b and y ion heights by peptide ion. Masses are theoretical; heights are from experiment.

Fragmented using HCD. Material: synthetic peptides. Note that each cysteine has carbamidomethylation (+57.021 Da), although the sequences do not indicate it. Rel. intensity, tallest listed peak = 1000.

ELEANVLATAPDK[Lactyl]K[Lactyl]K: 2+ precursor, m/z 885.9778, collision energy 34
147.1128   157 (y1); 243.1339   149 (b2); 347.2289   394 (y2); 372.1765   143 (b3); 443.2137   51 (b4)
547.3450   241 (y3); 557.2566   80 (b5); 656.3250   168 (b6); 662.3719   54 (y4); 759.4247   1000 (y5)
830.4618   276 (y6); 931.5095   366 (y7); 1002.5466   502 (y8); 1115.6306   607 (y9); 1214.6991   111 (y10)
1328.7421   97 (y11); 1399.7792   83 (y12)

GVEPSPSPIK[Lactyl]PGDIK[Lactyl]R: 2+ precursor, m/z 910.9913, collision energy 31
157.0972   358 (b2); 175.1190   61 (y1); 286.1397   69 (b3); 375.2350   41 (y2); 383.1925   24 (b4)
470.2245   42 (b5); 488.3191   52 (y3); 567.2773   2 (b6); 584.3402   287 (y9++); 603.3461   16 (y4)
627.8563   21 (y10++); 654.3093   108 (b7); 660.3675   28 (y5); 676.3826   420 (y11++); 719.8986   114 (y12++)
757.4203   1000 (y6); 768.4250   318 (y13++); 823.9354   29 (b15++); 864.4462   34 (b9); 957.5364   187 (y7)
1064.5623   13 (b10); 1070.6205   17 (y8); 1167.6732   310 (y9); 1218.6365   13 (b12); 1254.7052   52 (y10)
1351.7579   274 (y11); 1438.7900   82 (y12); 1535.8428   141 (y13)

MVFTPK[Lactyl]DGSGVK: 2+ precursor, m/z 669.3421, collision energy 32
147.1128   56 (y1); 231.1162   581 (b2); 246.1812   6 (y2); 303.2027   32 (y3); 378.1846   139 (b3)
381.7032   12 (y7++); 390.2347   20 (y4); 430.2296   482 (y8++); 446.2177   3 (b7++); 447.2562   161 (y5)
479.2323   59 (b4); 480.7535   101 (y9++); 554.2877   9 (y10++); 562.2831   96 (y6); 762.3992   54 (y7)
859.4520   1000 (y8); 948.4495   5 (b8); 960.4996   276 (y9); 1107.5681   290 (y10); 1191.5714   1 (b11)
1206.6365   40 (y11)

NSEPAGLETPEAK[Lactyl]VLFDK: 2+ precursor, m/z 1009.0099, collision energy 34
147.1128   148 (y1); 202.0822   403 (b2); 262.1397   224 (y2); 331.1248   282 (b3); 409.2082   286 (y3)
428.1776   23 (b4); 499.2147   16 (b5); 522.2922   370 (y4); 556.2361   23 (b6); 559.8082   29 (y9++)
610.3321   16 (y10++); 621.3607   233 (y5); 669.3203   55 (b7); 798.3629   18 (b8); 821.4767   127 (y6)
843.9510   159 (y15++); 892.5139   146 (y7); 899.4105   19 (b9); 1021.5565   49 (y8); 1118.6093   1000 (y9)
1219.6569   406 (y10); 1348.6995   386 (y11); 1461.7836   73 (y12); 1518.8051   172 (y13); 1589.8422   72 (y14)
1686.8949   213 (y15)

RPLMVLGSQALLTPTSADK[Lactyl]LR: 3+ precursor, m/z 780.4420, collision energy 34
175.1190   314 (y1); 288.2030   67 (y2); 384.2335   64 (b7++); 427.7495   28 (b8++); 480.2614   133 (y8++)
488.3191   135 (y3); 491.7787   170 (b9++); 498.2857   31 (b4); 527.2973   281 (b10++); 597.3541   103 (b5)
603.3461   48 (y4); 674.3832   75 (y5); 690.9052   29 (b13++); 710.4382   109 (b6); 743.4172   32 (y13++)
761.4152   161 (y6); 767.4597   54 (b7); 854.4917   54 (b8); 862.4629   138 (y7); 959.5156   1000 (y8)
982.5502   121 (b9); 1053.5874   388 (b10); 1060.5634   325 (y9); 1166.6714   254 (b11); 1173.6473   196 (y10)
1279.7555   64 (b12); 1286.7314   59 (y11); 1380.8032   59 (b13)

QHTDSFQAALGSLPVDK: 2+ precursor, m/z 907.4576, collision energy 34
147.1128   243 (y1); 262.1397   356 (y2); 266.1248   140 (b2); 361.2082   60 (y3); 367.1725   43 (b3)
458.2609   1000 (y4); 571.3450   66 (y5); 715.3985   181 (y7); 716.2998   62 (b6); 828.4825   131 (y8)
844.3584   42 (b7); 899.5197   115 (y9); 915.3955   59 (b8); 970.5568   116 (y10); 986.4326   66 (b9)
1098.6154   70 (y11); 1243.5702   43 (b12); 1245.6837   59 (y12); 1447.7427   144 (y14); 1548.7904   100 (y15)

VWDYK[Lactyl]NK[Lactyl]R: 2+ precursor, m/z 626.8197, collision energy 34
175.1190   288 (y1); 286.1550   119 (b2); 375.2350   58 (y2); 401.1819   73 (b3); 426.7323   16 (y5++)
439.7058   6 (b6++); 489.2780   172 (y3); 577.2855   15 (y7++); 689.3940   188 (y4); 852.4574   398 (y5)
967.4843   1000 (y6); 1153.5636   140 (y7)

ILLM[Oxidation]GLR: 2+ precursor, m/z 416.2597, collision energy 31
175.1190   247 (y1); 227.1754   425 (b2); 246.6336   7 (y4++); 288.2030   37 (y2); 303.1756   169 (y5++)
340.2595   38 (b3); 345.2245   216 (y3); 359.7177   63 (y6++); 487.2949   6 (b4); 492.2599   302 (y4)
544.3163   10 (b5); 605.3439   1000 (y5); 718.4280   380 (y6)